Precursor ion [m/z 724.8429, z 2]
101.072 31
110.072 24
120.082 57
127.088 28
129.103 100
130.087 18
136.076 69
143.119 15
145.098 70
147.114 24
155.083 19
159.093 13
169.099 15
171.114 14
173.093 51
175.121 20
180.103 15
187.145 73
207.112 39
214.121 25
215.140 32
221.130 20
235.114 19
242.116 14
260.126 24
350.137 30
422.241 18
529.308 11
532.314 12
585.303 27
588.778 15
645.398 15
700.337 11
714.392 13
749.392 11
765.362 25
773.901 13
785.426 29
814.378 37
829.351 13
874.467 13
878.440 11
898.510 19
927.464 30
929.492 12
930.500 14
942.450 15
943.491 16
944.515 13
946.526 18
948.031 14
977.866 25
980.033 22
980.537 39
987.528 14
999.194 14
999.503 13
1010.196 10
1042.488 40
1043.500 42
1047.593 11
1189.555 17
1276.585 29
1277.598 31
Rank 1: TASFDLNDYGFAK
Probability: 0.99
Modified residues: none
Elemental formula: C66H93N15O22
Error: +6.4 ppm
Share of listed intensity explained: 48%
Bond coverage: 9 of 12
Protein: Dihydroprymidine dehydrogenase domain II, 4Fe-4S cluster (DEACI_4127, A0A8S0WRH5)
Organism: Acididesulfobacillus acetoxydans
Precursor neutral mass: 1447.671 Da
Order not fixed by the main ion series: T1-A2, G10-A12
Marked peaks:
| m/z | ion |
|---|---|
| 147.114 | y1 +K |
| 422.241 | y4 +GFA |
| 585.303 | y5 +Y |
| 700.337 | y6 +D |
| 814.378 | y7 +N |
| 927.464 | y8 +L |
| 1042.488 | y9 +D |
| 1189.555 | y10 +F |
| 1276.585 | y11 +S |
| 173.093 | b2 +TA |
| 260.126 | b3 +S |
| 129.103 | y1-18 |
| 130.087 | y1-17 |
| 155.083 | b2-18 |
| 242.116 | b3-18 |
| 145.098 | a2 |
| 350.137 | SFD internal |
| 120.082 | imm(F) |
| 136.076 | imm(Y) |
| 1043.500 | y9 13C |
| 1277.598 | y11 13C |

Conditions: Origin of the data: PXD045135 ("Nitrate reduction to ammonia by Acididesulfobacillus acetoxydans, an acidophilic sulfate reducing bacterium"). The sample is from Acididesulfobacillus acetoxydans. Sample details: strain: DSM 29876; material: cells; medium: anoxic basal medium with glycerol and yeast extract; time: mid-exponential phase; treatment: sulfate as electron acceptor (20 mM sulfate). Proteins were subjected to digestion with trypsin. Run on Orbitrap Exploris 480, fragmented with HCD.